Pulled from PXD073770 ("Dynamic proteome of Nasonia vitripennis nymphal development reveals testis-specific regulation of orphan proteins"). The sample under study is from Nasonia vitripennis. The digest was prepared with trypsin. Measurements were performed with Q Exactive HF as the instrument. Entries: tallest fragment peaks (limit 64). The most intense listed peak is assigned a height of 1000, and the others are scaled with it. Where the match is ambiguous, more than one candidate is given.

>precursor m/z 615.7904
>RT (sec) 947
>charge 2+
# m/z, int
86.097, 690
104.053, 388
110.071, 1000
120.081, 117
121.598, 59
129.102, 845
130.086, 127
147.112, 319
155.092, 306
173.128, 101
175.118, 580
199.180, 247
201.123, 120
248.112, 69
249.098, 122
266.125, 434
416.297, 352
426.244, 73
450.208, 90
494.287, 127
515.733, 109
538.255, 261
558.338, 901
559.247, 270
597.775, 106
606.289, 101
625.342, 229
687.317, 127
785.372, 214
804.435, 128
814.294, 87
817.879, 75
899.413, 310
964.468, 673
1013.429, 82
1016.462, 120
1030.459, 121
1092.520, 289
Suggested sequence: LSMNC[Carbamidomethyl]AQHAAK [secure, 99%]
Mods: carbamidomethylation on C5; Chemical formula: C49H83N17O16S2; Calculated monoisotopic mass: 1229.5645 Da; Mass error: +1.4 ppm; Share of listed intensity explained: 53%; Bond coverage: 8 of 10; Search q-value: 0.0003; Measured neutral mass: 1229.566 Da; Residues whose order the peaks leave open: A6-Q7, H8-A9
Marked peaks: [(110.07, "imm H"), (129.10, "y(1)-H2O"), (86.10, "imm L/I"), (266.13, "internal-QH"), (104.05, "imm M"), (147.11, "y(1)"), (899.41, "y(8)"), (559.25, "y(10)(2+)"), (625.34, "y(6)"), (785.37, "y(7)"), (130.09, "y(1)-NH3"), (1030.46, "y(9)"), (201.12, "b(2)"), (515.73, "y(9)(2+)"), (173.13, "a(2)"), (450.21, "y(8)(2+)"), (1013.43, "b(9)"), (426.24, "y(4)")]